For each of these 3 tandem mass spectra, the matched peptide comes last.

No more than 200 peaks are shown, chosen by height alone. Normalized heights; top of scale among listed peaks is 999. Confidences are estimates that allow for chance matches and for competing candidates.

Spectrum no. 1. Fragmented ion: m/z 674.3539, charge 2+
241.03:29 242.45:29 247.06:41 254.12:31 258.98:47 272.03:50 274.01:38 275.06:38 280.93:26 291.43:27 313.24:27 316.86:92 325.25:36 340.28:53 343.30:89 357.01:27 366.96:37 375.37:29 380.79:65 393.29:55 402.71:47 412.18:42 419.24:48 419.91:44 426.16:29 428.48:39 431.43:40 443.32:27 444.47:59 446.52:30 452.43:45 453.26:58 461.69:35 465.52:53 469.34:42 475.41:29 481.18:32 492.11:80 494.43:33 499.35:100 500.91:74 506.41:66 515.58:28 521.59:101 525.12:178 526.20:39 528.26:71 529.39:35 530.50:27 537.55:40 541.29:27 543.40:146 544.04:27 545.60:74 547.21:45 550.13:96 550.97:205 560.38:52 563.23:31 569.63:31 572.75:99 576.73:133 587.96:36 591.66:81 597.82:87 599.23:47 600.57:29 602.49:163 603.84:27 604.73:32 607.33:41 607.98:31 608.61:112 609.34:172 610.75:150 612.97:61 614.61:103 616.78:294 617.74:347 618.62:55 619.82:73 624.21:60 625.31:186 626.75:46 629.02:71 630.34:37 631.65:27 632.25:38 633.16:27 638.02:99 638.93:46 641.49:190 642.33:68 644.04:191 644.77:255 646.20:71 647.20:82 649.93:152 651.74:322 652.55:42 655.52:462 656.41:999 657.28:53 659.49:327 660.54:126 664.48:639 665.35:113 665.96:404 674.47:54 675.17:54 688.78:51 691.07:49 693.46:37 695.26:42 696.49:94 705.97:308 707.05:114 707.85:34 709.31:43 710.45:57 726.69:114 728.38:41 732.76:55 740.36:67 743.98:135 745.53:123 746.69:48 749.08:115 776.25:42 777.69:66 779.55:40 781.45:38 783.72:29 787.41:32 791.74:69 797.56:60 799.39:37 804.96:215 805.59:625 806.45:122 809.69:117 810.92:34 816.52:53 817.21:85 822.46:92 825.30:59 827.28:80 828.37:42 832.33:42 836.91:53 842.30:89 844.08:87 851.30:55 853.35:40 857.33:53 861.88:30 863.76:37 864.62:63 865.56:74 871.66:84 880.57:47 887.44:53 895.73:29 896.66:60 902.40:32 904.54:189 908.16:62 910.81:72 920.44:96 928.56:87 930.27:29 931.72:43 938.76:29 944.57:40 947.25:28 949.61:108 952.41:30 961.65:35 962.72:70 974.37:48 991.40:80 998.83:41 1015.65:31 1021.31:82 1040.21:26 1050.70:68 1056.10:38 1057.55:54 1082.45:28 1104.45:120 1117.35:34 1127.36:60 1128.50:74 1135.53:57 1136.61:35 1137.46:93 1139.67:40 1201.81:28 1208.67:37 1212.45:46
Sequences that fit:
* LDNTVVGQTSWK (prob. 99%)
Backbone bonds with an ion: 6 of 11
Observed mass: 1346.693 Da
Assignments: 343.30 b3, 543.40 b5, 617.74 y11++, 625.31 b6-NH3, 805.59 y7, 806.45 y7 13C, 904.54 y8, 928.56 b9, 1015.65 b10

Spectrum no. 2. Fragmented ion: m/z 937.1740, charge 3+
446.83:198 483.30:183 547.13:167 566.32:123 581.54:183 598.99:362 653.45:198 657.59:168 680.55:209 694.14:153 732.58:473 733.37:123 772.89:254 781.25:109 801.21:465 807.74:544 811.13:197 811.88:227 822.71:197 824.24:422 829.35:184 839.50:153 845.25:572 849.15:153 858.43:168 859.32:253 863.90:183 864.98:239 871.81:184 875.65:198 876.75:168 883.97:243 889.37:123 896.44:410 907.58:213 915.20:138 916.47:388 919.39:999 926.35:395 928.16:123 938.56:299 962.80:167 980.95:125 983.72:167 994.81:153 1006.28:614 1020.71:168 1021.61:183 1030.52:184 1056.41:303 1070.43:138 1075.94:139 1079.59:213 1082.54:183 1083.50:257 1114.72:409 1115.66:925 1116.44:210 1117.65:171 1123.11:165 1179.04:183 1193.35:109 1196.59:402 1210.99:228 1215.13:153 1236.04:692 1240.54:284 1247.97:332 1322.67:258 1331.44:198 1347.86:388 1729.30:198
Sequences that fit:
* KEGEEADAPGVIPGIVGAVVVAVAGAISSF (prob. 90%)
Backbone bonds with an ion: 11 of 29
Observed mass: 2808.500 Da
Specificity: one end was not made by the enzyme
Assignments: 581.54 y6, 598.99 b12++, 732.58 b15++, 772.89 b16-H2O++, 994.81 b21++, 1020.71 y11, 1030.52 b22++, 1079.59 b23++, 1083.50 b11, 1179.04 b26++, 1196.59 b12, 1236.04 b27++, 1247.97 y14, 1322.67 b29++ or a14

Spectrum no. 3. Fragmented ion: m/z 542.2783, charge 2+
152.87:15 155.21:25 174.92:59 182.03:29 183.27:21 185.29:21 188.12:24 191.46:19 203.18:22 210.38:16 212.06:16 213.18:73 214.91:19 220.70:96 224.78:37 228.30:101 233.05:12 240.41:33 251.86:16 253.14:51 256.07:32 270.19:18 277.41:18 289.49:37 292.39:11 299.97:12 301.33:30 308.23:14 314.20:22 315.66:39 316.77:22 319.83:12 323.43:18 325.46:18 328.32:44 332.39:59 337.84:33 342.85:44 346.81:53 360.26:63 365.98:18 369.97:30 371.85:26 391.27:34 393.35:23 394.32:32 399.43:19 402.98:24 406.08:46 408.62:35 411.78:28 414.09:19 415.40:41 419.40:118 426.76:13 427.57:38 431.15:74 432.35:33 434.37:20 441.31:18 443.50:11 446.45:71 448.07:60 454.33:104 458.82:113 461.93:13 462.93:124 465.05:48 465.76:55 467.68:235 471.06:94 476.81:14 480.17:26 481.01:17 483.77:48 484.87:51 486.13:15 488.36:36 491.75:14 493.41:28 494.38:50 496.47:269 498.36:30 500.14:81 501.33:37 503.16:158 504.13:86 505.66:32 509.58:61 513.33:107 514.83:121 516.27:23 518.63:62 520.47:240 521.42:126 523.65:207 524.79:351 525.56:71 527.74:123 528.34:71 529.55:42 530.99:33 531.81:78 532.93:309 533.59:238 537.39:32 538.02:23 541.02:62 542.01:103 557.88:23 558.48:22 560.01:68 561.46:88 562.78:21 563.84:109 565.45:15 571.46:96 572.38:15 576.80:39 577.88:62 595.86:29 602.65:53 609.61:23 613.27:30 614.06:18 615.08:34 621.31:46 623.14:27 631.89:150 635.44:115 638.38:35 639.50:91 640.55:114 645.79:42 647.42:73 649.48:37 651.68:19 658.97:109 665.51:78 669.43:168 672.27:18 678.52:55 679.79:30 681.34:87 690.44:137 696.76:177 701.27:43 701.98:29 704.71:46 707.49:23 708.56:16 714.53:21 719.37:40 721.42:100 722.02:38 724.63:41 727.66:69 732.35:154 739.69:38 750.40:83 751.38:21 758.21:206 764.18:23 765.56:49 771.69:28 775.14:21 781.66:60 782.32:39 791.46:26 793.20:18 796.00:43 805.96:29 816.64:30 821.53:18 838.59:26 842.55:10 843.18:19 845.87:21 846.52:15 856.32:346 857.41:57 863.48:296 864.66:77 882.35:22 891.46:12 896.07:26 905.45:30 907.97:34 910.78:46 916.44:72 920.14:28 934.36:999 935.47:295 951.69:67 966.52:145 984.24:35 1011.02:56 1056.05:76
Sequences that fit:
* VKYETELAM (prob. 95%)
Backbone bonds with an ion: 6 of 8
Observed mass: 1082.542 Da
Specificity: one end was not made by the enzyme
Assignments: 228.30 b2, 391.27 b3, 503.16 b4-NH3, 532.93 prec-H2O++, 621.31 b5, 732.35 b6-H2O, 750.40 b6, 751.38 b6 13C, 856.32 y7, 857.41 y7 13C, 863.48 b7, 864.66 b7 13C, 916.44 b8-H2O, 934.36 b8, 935.47 b8 13C

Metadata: Species of origin: Homo sapiens. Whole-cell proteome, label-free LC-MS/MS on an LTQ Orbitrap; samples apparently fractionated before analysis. Digestion was done with trypsin. MS/MS on LTQ Orbitrap, fragmentation by CID. Low-resolution MS/MS; allow 0.5 m/z on fragment masses.